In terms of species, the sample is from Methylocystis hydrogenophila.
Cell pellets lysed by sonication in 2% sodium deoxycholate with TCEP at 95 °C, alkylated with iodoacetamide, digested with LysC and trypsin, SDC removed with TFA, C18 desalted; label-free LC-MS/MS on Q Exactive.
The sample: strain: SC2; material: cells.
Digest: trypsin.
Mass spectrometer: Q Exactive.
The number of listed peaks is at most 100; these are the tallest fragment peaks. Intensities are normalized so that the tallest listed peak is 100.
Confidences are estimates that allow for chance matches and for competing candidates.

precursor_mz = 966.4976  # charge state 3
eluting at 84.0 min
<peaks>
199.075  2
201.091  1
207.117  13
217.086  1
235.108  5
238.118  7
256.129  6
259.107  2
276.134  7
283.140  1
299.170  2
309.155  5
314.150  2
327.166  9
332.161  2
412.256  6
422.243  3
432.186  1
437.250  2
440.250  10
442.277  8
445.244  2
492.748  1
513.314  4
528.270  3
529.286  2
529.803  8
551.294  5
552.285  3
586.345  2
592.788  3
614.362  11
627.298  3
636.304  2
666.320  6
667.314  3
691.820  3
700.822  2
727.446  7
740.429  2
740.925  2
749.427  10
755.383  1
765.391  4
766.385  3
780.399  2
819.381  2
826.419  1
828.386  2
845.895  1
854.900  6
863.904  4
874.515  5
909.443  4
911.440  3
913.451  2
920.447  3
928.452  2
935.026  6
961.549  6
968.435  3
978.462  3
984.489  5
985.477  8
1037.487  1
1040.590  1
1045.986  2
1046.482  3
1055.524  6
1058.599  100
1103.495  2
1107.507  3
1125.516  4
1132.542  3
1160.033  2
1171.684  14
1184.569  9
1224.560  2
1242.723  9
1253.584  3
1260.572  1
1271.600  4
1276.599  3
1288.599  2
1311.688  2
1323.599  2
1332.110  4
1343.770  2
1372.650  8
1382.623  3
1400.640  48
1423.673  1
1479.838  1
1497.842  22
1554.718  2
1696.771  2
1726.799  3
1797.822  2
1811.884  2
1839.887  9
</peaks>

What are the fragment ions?
442.277 y4
513.314 y5
614.362 y6
727.446 y7
874.515 y8
961.549 y9
1058.599 y10
529.803 y10^2+
1171.684 y11
586.345 y11^2+
1242.723 y12
1343.770 y13
1497.842 y15
749.427 y15^2+
1311.688 y26^2+
276.134 b2
529.286 b4
755.383 b6
826.419 b7
913.451 b8
984.489 b9
492.748 b9^2+
1055.524 b10
528.270 b10^2+
1184.569 b11
592.788 b11^2+
1271.600 b12
636.304 b12^2+
1400.640 b13
700.822 b13^2+
1554.718 b15
828.386 b16^2+
1726.799 b17
863.904 b17^2+
1839.887 b18
920.447 b18^2+
299.170 y6-NH3^2+
1040.590 y10-H2O
1479.838 y15-H2O
259.107 b2-NH3
1253.584 b12-H2O
627.298 b12-H2O^2+
1382.623 b13-H2O
691.820 b13-H2O^2+
819.381 b16-H2O^2+
854.900 b17-H2O^2+
911.440 b18-H2O^2+
1372.650 a13
1811.884 a18
235.108 SF internal
238.118 PGT-H2O internal
256.129 PGT internal
314.150 PSF-H2O internal
327.166 PGTA internal
332.161 PSF internal
440.250 PGTAL internal
445.244 LPSF internal
551.294 PRPEA internal

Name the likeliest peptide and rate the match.
FQPRPEASAAESEPGTALPSFITAPVAR
Confidence: near certain